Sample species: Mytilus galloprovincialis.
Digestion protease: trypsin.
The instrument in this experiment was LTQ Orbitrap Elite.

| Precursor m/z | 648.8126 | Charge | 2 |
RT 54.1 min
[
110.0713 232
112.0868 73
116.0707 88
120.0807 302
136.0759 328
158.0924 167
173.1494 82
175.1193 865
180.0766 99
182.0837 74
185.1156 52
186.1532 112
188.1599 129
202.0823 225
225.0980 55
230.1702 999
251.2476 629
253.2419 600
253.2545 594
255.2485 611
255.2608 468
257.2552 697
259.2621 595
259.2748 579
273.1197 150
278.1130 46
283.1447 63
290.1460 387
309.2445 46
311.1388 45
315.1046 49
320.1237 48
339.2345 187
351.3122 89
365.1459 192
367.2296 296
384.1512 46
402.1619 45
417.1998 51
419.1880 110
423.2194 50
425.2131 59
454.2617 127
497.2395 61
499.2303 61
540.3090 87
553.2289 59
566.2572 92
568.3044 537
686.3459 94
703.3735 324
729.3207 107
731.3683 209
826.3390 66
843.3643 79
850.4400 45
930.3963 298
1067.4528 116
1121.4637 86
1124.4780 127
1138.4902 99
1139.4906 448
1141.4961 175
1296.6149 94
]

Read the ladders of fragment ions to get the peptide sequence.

The precursor, m/z 648.8126 with charge state 2+, has neutral mass 1295.611 Da.

The y ladder begins at 19.018 (water plus a proton) and is read from the C-terminus:
y1 175.1193: +156.1015 = R
y2 290.1460: +115.0267 = D
y3 419.1880: +129.0420 = E
y4 566.2572: +147.0692 = F
y5 729.3207: +163.0635 = Y
y6 843.3643: +114.0436 = N
y7 930.3963: +87.0320 = S
Intact peptide (MH+) less the final y ion: 366.22 = H with the terminal +229.16

We read the b series from the N-terminus, starting from a proton (1.007):
b1 367.2296: +366.2223 = H with the terminal +229.16
b2 454.2617: +87.0321 = S
b3 568.3044: +114.0427 = N
b4 731.3683: +163.0639 = Y

The sequence assigned to this spectrum is [+229.1629]-HSNYFEDR, and its computed mass is 1295.610 Da.

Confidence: confident, 99%
Peak assignments:
| m/z | ion |
|---|---|
| 110.0713 | immonium H |
| 112.0868 | immonium R-17 |
| 120.0807 | immonium F |
| 136.0759 | immonium Y |
| 158.0924 | y1-17 |
| 175.1193 | y1 |
| 230.1702 | intact tag |
| 273.1197 | y2-17 |
| 290.1460 | y2 |
| 339.2345 | a1 |
| 365.1459 | internal SNY |
| 367.2296 | b1 |
| 402.1619 | y3-17 |
| 419.1880 | y3 |
| 454.2617 | b2 |
| 540.3090 | a3 |
| 566.2572 | y4 |
| 568.3044 | b3 |
| 703.3735 | a4 |
| 729.3207 | y5 |
| 731.3683 | b4 |
| 826.3390 | y6-17 |
| 843.3643 | y6 |
| 930.3963 | y7 |
| 1296.6149 | precursor |